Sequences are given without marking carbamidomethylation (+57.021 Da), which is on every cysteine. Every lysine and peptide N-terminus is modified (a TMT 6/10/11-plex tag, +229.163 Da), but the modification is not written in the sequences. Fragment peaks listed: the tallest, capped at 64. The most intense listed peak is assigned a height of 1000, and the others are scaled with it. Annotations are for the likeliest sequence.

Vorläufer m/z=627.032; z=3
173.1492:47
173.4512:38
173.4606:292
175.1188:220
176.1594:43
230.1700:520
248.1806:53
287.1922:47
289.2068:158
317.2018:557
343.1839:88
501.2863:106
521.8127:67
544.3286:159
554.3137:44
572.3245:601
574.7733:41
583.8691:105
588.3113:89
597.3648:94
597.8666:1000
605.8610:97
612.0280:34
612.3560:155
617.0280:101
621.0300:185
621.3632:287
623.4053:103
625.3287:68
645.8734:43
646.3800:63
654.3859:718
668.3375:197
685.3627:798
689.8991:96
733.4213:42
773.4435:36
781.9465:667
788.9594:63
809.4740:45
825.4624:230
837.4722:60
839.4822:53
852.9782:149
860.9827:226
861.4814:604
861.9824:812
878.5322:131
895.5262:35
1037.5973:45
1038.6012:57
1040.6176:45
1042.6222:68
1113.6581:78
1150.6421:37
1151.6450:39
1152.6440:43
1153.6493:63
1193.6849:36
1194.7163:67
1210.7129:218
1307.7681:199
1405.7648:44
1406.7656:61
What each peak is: y1 = 175.1188 | whole tag = 230.1700 | a1 = 289.2068 | b1 = 317.2018 | y6++ = 343.1839 | b3 = 501.2863 | y7++ = 521.8127 | a4 = 544.3286 | b4-H2O = 554.3137 | b4 = 572.3245 | y5 = 588.3113 | b8++ = 597.8666 | y9++ = 605.8610 | prec-H2O+++ = 621.0300 | prec-NH3+++ = 621.3632 | internal PPAK = 623.4053 | y10-NH3++ = 645.8734 | y10-NH3++ iso1 = 646.3800 | y10++ = 654.3859 | y6-NH3 = 668.3375 | y6 = 685.3627 | y11++ = 689.8991 | y12++ = 733.4213 | y13++ = 781.9465 | b12++ = 788.9594 | a7 = 809.4740 | b7 = 837.4722 | b13++ = 852.9782 | y7 = 1042.6222 | y8 = 1113.6581 | y9-NH3 = 1193.6849 | b8 = 1194.7163 | y9 = 1210.7129 | y10 = 1307.7681
Candidates: {"SPSAPPAKPPSTQR": "firm"}
Modified residues: only the fixed ones
Theoretical neutral mass: 1878.0729 Da
Intensity explained: 68%
Bonds covered: 11 of 13
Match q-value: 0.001
Species: Homo sapiens

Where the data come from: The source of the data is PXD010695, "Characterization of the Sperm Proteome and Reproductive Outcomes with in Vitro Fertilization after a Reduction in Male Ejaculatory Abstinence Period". The sample was taken from Homo sapiens. Recorded for this sample: material: sperm from semen; clinical group: normal. Protein digestion was performed with trypsin. Peptides were fragmented with HCD and the spectra were recorded on Orbitrap Fusion.